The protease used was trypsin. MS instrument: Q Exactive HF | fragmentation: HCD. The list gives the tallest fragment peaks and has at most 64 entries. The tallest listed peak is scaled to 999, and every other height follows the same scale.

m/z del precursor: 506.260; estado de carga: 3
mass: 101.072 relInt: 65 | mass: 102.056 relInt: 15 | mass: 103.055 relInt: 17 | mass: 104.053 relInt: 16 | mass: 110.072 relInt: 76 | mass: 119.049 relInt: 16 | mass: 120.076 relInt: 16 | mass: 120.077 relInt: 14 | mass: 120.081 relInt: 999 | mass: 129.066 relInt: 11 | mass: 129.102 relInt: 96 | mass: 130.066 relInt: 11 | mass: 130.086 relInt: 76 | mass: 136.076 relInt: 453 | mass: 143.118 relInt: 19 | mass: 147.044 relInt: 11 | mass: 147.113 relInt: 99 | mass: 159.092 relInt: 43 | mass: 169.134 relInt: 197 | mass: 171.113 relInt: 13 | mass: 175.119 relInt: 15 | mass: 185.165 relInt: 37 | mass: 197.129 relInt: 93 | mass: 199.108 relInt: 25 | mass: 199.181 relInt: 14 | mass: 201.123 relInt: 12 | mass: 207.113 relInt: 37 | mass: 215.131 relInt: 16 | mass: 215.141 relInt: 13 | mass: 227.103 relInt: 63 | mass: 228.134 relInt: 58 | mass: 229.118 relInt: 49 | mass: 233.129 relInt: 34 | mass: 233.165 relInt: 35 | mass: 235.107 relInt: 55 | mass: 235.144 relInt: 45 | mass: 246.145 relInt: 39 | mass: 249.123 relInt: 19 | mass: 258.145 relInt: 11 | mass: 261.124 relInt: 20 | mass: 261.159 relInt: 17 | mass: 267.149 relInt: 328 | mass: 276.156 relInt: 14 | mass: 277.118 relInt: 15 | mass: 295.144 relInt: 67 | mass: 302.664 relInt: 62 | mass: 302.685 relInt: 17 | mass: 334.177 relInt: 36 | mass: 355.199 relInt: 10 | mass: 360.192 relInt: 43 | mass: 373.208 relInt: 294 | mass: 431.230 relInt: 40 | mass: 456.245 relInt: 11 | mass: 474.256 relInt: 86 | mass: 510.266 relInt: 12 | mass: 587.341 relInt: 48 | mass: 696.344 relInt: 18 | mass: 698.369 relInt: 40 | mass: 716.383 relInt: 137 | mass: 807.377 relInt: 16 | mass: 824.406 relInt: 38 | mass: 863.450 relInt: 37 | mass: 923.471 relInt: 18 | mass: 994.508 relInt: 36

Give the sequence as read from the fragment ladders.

Converting the precursor at m/z 506.260 (3+) to neutral mass gives 1515.758 Da.

Start at 19.018 (water plus a proton) and follow the y series from the C-terminus:
y1 147.113: +128.095 = K
y2 276.156: +129.043 = E
y3 373.208: +97.052 = P
y4 510.266: +137.058 = H
y5 696.344: +186.078 = W
y6 824.406: +128.062 = Q
y7 923.471: +99.065 = V
y8 994.508: +71.037 = A
From the last y ion to the whole peptide (MH+): 522.26 = unidentified residues

Series: b; read from: N-terminus; start: a proton (1.007):
b2 261.124: +260.117 = a gap that fits L/I + M(+15.99), or P + Y (order open)
b3 360.192: +99.068 = V

Between the cleavages of b 360.192 and y 994.508, by the precursor mass: 163.07 = Y

Partial sequence: (260.117 Da)VYAVQWHPEK.

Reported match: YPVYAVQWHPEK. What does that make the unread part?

260.117 = YP (calculated 260.116)
Calculated mass 1515.751 Da; observed 1515.758 Da.

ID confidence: confident, 99%
Fragment ions:
101.072 imm. Q
102.056 imm. E
110.072 imm. H
129.102 y1-18
130.086 y1-17
136.076 imm. Y
147.113 y1
159.092 imm. W
233.129 a2
258.145 y2-18
261.124 b2
276.156 y2
334.177 internal VYA
355.199 y3-18
360.192 b3
373.208 y3
431.230 internal PVYA
510.266 y4
696.344 y5
807.377 y6-17
824.406 y6
923.471 y7
994.508 y8